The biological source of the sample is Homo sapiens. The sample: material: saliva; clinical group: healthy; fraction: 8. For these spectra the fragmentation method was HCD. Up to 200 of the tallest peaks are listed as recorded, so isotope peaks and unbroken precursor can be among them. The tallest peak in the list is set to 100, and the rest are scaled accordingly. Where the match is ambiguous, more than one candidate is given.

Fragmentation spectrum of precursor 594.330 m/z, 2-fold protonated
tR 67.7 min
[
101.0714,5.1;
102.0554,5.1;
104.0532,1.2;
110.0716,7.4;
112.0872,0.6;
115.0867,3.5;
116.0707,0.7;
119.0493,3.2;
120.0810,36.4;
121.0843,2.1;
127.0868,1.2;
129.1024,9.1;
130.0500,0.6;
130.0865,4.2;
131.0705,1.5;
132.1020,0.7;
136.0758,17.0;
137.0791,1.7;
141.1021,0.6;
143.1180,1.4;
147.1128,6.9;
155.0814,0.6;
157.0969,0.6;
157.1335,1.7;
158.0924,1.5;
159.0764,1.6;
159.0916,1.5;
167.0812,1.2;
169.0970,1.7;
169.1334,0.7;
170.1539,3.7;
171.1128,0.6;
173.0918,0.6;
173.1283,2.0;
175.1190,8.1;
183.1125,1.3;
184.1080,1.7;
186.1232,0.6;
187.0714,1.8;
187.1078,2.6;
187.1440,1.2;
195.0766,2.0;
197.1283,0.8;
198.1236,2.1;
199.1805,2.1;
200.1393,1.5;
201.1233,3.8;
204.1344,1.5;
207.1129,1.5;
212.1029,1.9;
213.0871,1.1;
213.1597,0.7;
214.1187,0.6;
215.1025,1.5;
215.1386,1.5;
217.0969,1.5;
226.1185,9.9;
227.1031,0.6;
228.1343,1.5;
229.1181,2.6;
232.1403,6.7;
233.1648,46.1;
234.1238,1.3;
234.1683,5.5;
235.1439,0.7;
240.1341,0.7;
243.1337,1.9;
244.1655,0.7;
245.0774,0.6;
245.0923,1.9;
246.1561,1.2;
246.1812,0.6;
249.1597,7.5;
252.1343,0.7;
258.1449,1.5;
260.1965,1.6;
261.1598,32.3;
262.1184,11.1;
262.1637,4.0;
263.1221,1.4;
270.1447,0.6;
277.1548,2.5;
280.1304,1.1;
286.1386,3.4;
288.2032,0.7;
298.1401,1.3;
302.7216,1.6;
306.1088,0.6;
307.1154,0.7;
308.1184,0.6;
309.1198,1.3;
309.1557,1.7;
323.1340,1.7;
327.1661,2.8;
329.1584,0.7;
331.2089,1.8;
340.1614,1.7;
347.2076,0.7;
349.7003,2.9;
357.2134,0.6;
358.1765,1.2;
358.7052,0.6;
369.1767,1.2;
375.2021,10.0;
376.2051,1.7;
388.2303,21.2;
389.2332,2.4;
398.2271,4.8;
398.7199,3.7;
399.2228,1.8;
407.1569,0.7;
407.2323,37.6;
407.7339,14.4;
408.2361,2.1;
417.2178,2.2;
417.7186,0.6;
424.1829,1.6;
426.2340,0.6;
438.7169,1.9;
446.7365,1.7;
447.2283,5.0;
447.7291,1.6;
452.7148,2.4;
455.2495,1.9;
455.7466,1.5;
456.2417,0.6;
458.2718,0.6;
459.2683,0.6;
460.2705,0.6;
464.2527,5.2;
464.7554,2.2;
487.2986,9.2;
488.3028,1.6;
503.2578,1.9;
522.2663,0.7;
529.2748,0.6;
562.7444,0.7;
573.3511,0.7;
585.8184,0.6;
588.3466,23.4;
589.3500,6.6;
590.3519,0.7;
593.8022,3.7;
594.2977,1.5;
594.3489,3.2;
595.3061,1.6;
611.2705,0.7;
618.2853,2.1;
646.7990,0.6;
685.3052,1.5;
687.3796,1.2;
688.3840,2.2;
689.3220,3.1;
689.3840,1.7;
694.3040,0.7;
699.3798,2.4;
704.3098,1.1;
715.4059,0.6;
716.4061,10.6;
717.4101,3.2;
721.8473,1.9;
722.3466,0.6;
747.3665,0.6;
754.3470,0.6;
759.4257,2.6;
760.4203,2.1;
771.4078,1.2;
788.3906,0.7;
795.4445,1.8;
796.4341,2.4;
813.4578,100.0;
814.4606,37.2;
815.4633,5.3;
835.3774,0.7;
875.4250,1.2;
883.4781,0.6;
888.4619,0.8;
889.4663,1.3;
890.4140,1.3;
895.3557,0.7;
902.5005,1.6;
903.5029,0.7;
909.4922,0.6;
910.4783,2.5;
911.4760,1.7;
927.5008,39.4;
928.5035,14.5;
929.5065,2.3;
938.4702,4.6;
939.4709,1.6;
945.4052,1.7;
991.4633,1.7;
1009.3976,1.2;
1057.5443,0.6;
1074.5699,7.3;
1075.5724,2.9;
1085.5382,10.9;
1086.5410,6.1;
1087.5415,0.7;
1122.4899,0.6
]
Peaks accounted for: 175.1190 y1; 232.1403 y2; 331.2089 y3; 388.2303 y4; 487.2986 y5; 588.3466 y6; 716.4061 y7; 358.7052 y7^2; 813.4578 y8; 407.2323 y8^2; 927.5008 y9; 464.2527 y9^2; 1074.5699 y10; 261.1598 b2; 375.2021 b3; 158.0924 y1-NH3; 699.3798 y7-NH3; 349.7003 y7-H2O^2; 795.4445 y8-H2O; 796.4341 y8-NH3; 398.2271 y8-H2O^2; 398.7199 y8-NH3^2; 909.4922 y9-H2O; 910.4783 y9-NH3; 455.2495 y9-H2O^2; 1057.5443 y10-NH3; 529.2748 y10-NH3^2; 358.1765 b3-NH3; 233.1648 a2; 347.2076 a3; 585.8184 prec-NH3^2; 129.1024 internal VG-CO; 157.0969 internal VG; 173.1283 internal TV-CO; 183.1125 internal TV-H2O; 184.1080 internal NP-CO; 198.1236 internal PQ-CO; 201.1233 internal TV; 212.1029 internal NP; 214.1187 internal GVG; 226.1185 internal PQ; 234.1238 internal FN-CO; 240.1341 internal TVG-H2O; 258.1449 internal TVG; 262.1184 internal FN; 309.1557 internal PQT-H2O; 327.1661 internal PQT; 340.1614 internal NPQ; 357.2134 internal TVGV; 426.2340 internal PQTV; 101.0714 imm Q; 112.0872 imm R-NH3; 120.0810 imm F; 121.0843 imm F isotope; 234.1683 a2 isotope; 262.1637 b2 isotope; 263.1221 internal FN isotope; 376.2051 b3 isotope; 389.2332 y4 isotope; 399.2228 y8-NH3^2 isotope; 407.7339 y8^2 isotope; 408.2361 y8^2 2nd isotope; 455.7466 y9-H2O^2 isotope; 464.7554 y9^2 isotope; 488.3028 y5 isotope; 589.3500 y6 isotope; 590.3519 y6 2nd isotope; 717.4101 y7 isotope; 814.4606 y8 isotope; 815.4633 y8 2nd isotope; 911.4760 y9-NH3 isotope; 928.5035 y9 isotope; 929.5065 y9 2nd isotope; 1075.5724 y10 isotope
ID: IFNPQTVGVGR (confidence 0.99)
Modified residues: none
Formula: C53H86N16O15
Bond coverage: 10 of 10
Organism: Homo sapiens
Measured neutral mass: 1186.645 Da